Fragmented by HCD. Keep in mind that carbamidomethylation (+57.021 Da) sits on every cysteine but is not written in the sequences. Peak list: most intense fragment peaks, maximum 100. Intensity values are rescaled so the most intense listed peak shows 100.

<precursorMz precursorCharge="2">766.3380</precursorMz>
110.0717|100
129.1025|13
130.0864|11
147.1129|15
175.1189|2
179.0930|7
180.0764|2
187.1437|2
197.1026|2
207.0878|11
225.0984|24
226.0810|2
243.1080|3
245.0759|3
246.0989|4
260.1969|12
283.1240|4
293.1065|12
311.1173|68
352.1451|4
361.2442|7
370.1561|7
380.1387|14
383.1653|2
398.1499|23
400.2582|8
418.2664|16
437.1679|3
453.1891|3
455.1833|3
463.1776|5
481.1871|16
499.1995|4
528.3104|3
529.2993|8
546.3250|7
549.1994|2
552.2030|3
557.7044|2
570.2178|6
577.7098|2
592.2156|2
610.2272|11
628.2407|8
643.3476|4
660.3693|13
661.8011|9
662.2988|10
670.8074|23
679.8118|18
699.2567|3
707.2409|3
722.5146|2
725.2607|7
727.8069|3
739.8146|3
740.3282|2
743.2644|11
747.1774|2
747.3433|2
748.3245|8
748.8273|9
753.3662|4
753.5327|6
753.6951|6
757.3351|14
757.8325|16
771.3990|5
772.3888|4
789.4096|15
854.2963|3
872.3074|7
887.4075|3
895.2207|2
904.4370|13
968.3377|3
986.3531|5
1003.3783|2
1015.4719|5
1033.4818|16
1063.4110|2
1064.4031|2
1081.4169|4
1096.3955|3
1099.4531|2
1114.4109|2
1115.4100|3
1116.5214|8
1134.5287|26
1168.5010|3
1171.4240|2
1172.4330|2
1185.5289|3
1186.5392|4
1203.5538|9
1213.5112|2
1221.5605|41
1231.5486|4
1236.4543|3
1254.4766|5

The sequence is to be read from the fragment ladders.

Precursor m/z = 766.3380, charge = 2+, neutral mass = 1530.661 Da.

y-ion ladder, read starting at the C-terminus, from H2O plus a proton (19.018):
y1 147.1129: +128.0951 = K
y2 260.1969: +113.0840 = L/I
y3 361.2442: +101.0473 = T
y4 418.2664: +57.0222 = G
y5 546.3250: +128.0586 = Q
y6 660.3693: +114.0443 = N
y7 789.4096: +129.0403 = E
y8 904.4370: +115.0274 = D
y9 1033.4818: +129.0448 = E
y10 1134.5287: +101.0469 = T
y11 1221.5605: +87.0318 = S
Between the last y ion and the whole peptide (MH+): 310.11 = perhaps M(+15.99) + Y (order unknown)

b series, read from the N-terminus, starting from a proton (1.007):
b2 311.1173: +310.1100 = perhaps M(+15.99) + Y (order unknown)
b3 398.1499: +87.0326 = S
b4 499.1995: +101.0496 = T
b5 628.2407: +129.0412 = E
b6 743.2644: +115.0237 = D
b7 872.3074: +129.0430 = E
b8 986.3531: +114.0457 = N
b9 1114.4109: +128.0578 = Q
b10 1171.4240: +57.0131 = G
From the final b ion to the full peptide (MH+, water subtracted): 342.23 = a gap, not read here

Together the steps give {310.1100}STEDENQGTLK, with each open stretch written as its mass. Mass does not tell L from I, so L stands for either.

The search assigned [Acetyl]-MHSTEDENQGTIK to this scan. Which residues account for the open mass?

Gap 310.1100 -> [Acetyl]-MH (310.110)
The whole peptide comes to 1530.662 Da, against 1530.661 measured.

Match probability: 99%
Peak assignments: [(147.1129, "y1"), (260.1969, "y2"), (361.2442, "y3"), (418.2664, "y4"), (546.3250, "y5"), (660.3693, "y6"), (789.4096, "y7"), (904.4370, "y8"), (1033.4818, "y9"), (1134.5287, "y10"), (1221.5605, "y11"), (679.8118, "y12 2+"), (311.1173, "b2"), (398.1499, "b3"), (499.1995, "b4"), (628.2407, "b5"), (743.2644, "b6"), (872.3074, "b7"), (986.3531, "b8"), (1114.4109, "b9"), (557.7044, "b9 2+"), (1171.4240, "b10"), (129.1025, "y1-H2O"), (130.0864, "y1-NH3"), (400.2582, "y4-H2O"), (528.3104, "y5-H2O"), (529.2993, "y5-NH3"), (643.3476, "y6-NH3"), (771.3990, "y7-H2O"), (772.3888, "y7-NH3"), (887.4075, "y8-NH3"), (1015.4719, "y9-H2O"), (1116.5214, "y10-H2O"), (1203.5538, "y11-H2O"), (670.8074, "y12-H2O 2+"), (293.1065, "b2-H2O"), (380.1387, "b3-H2O"), (481.1871, "b4-H2O"), (610.2272, "b5-H2O"), (725.2607, "b6-H2O"), (854.2963, "b7-H2O"), (968.3377, "b8-H2O"), (1096.3955, "b9-H2O"), (549.1994, "b9-NH3 2+"), (577.7098, "b10-NH3 2+"), (1254.4766, "b11-H2O"), (283.1240, "a2"), (370.1561, "a3"), (757.3351, "p-H2O 2+"), (757.8325, "p-NH3 2+"), (197.1026, "internal-HS-CO"), (207.0878, "internal-HS-H2O"), (225.0984, "internal-HS"), (243.1080, "internal-NQ"), (245.0759, "internal-ED"), (110.0717, "imm. H"), (1115.4100, "b9 iso1"), (1172.4330, "b10 iso1")]